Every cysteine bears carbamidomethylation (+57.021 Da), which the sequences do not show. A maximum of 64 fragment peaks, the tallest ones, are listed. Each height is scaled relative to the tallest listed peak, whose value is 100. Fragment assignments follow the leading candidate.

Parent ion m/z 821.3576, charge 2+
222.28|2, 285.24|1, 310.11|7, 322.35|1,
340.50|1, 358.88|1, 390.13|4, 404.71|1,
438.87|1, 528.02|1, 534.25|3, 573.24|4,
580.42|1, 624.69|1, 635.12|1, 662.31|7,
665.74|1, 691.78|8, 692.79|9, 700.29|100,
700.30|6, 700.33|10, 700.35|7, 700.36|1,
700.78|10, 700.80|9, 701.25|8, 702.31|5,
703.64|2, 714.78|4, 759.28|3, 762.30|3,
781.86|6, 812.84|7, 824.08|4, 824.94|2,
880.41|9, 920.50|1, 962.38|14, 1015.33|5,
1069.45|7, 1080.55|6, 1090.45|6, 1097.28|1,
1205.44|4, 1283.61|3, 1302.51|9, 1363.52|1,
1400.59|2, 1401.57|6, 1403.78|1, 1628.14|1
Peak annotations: y5 = 762.30 | y7 = 962.38 | y8 = 1090.45 | y10 = 1302.51 | y11²⁺ = 700.29 | b8 = 880.41 | y11-NH3²⁺ = 691.78 | b5-H2O = 534.25 | b6-H2O = 662.31 | parent-NH3²⁺ = 812.84
Assignment: ELPPDQAEY[+79.9663]CIAR
Assignment confidence: probable
Next best: none close
Mods: phosphorylation on Y9
Calculated mass: 1640.6906 Da
Intensity explained: 51%
Backbone bonds with an ion: 5 of 12

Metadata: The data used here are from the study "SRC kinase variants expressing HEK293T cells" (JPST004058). Organism of origin: Homo sapiens. Experimental condition: strain: HEK293T; material: cell lysate; extract: TiO2 phosphopeptide enrichment. The peptides come from proteins digested with trypsin.